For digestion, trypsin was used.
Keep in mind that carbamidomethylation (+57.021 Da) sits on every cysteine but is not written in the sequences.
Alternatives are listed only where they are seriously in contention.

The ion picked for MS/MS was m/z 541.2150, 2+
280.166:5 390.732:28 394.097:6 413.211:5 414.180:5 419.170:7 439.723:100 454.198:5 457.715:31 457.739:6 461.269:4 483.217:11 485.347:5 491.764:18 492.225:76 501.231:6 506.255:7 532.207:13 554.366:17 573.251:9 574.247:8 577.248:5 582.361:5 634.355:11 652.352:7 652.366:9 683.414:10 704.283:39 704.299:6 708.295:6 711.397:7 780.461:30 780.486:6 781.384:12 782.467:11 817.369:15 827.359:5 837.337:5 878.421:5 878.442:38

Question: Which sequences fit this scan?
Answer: S[Phospho]PIMCHEK
ID confidence: 0.99

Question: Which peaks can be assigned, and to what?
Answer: {"280.166": "b3-H3PO4", "413.211": "y3", "419.170": "b7-H3PO4++", "457.715": "y7++", "492.225": "precursor-H3PO4++", "532.207": "precursor-H2O++", "573.251": "y4", "704.283": "y5", "708.295": "b6-H3PO4", "817.369": "y6", "837.337": "b7-H3PO4"}

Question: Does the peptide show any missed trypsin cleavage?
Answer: None.

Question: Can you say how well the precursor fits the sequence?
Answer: The calculated m/z is 541.2140, so the error is +1.9 ppm.

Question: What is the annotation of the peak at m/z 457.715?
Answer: m/z 457.715 represents y7++, namely the last 7 residues (PIMCHEK), charge 2+.

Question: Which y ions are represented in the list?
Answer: y3, y4, y5, y6 and y7.